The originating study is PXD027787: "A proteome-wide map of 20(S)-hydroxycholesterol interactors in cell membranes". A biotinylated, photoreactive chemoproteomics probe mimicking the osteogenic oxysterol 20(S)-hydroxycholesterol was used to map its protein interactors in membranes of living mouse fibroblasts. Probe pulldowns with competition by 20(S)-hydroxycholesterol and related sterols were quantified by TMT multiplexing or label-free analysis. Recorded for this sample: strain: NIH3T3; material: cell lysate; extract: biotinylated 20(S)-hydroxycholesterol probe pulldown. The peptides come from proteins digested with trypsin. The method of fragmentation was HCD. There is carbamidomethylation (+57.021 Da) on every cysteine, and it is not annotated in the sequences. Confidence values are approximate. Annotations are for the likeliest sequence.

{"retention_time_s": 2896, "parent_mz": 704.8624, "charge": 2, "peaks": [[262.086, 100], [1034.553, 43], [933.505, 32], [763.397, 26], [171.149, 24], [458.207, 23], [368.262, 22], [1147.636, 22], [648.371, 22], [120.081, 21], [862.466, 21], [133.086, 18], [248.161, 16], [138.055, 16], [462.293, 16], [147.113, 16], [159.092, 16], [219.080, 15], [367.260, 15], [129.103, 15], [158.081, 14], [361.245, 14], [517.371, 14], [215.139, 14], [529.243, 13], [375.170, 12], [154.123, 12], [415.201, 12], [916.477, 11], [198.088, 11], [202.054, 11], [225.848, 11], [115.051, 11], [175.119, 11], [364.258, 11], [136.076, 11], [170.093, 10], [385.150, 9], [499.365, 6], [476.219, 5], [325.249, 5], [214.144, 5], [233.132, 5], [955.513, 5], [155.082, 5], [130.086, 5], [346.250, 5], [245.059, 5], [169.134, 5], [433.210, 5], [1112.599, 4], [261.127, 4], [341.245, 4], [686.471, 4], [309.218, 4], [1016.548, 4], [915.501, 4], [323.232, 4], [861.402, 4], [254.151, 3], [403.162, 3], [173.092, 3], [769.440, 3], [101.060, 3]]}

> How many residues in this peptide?
12 residues in total.

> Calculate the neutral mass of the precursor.
Using (m/z − 1.00728) × 2, the mass is 1407.710 Da.

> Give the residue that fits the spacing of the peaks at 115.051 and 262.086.
Delta = 147.035; match: methionine (M) with oxidation (residue mass 147.035).

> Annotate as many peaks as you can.
147.11,y1 +K
248.16,y2 +T
361.25,y3 +L
462.29,y4 +T
648.37,y5 +W
763.40,y6 +D
862.47,y7 +V
933.51,y8 +A
1034.55,y9 +T
1147.64,y10 +L
115.05,b1 +[Carbamyl]-A
262.09,b2 +M[Oxidation]
375.17,b3 +L
476.22,b4 +T
129.10,y1-H2O
130.09,y1-NH3
915.50,y8-H2O
916.48,y8-NH3
1016.55,y9-H2O
198.09,b2-CH4SO
458.21,b4-H2O
529.24,b5-H2O
155.08,internal TA-H2O
173.09,internal TA
215.14,internal LT
233.13,internal M[Oxidation]L-CO
261.13,internal M[Oxidation]L
385.15,internal DWT-H2O
403.16,internal DWT
433.21,internal M[Oxidation]LTA
159.09,imm W

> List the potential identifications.
1. [Carbamyl]-AM[Oxidation]LTAVDWTLTK (probable, 90%)

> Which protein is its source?
Endoplasmic reticulum transmembrane helix translocase (Atp13a1, Q9EPE9), residues 590 to 601; the same sequence is also encoded elsewhere (other genes: 1).

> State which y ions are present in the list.
y1, y2, y3, y4, y5, y6, y7, y8, y9 and y10.